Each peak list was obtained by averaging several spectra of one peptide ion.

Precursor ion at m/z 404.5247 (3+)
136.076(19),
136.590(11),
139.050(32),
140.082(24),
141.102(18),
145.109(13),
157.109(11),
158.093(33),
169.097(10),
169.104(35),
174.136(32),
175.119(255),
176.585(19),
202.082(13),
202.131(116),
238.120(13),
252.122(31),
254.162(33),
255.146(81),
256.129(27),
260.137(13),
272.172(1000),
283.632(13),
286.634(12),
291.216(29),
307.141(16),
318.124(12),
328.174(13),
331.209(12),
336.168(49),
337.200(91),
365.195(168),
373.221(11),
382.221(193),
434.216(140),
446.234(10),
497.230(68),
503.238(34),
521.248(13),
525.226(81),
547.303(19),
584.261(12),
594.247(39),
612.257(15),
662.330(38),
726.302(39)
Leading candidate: [iTRAQ4plex]-GYC[Carbamidomethyl]SNVDPR - 99%
PTMs: an iTRAQ 4-plex tag on the N-terminus and carbamidomethylation on C3
Molecular formula: C47[13C]3H78N15[15N]O17S
Theoretical neutral mass: 1210.5523 Da
Share of listed intensity explained: 72%
Order not shown by the fragments: V6-D7
Fragment annotation: 175.119 -> y1 +R | 272.172 -> y2 +P | 136.590 -> y2^2+ | 202.131 -> b1 +[iTRAQ4plex]-G | 365.195 -> b2 +Y | 525.226 -> b3 +C[Carbamidomethyl] | 612.257 -> b4 +S | 726.302 -> b5 +N | 157.109 -> y1-H2O | 158.093 -> y1-NH3 | 254.162 -> y2-H2O | 255.146 -> y2-NH3 | 594.247 -> b4-H2O | 174.136 -> a1 | 337.200 -> a2 | 497.230 -> a3 | 584.261 -> a4 | 202.082 -> internal SN | 136.076 -> imm(Y) | 145.109 -> tag ion

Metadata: This one is from Plasmodium falciparum. Acquired with HCD fragmentation.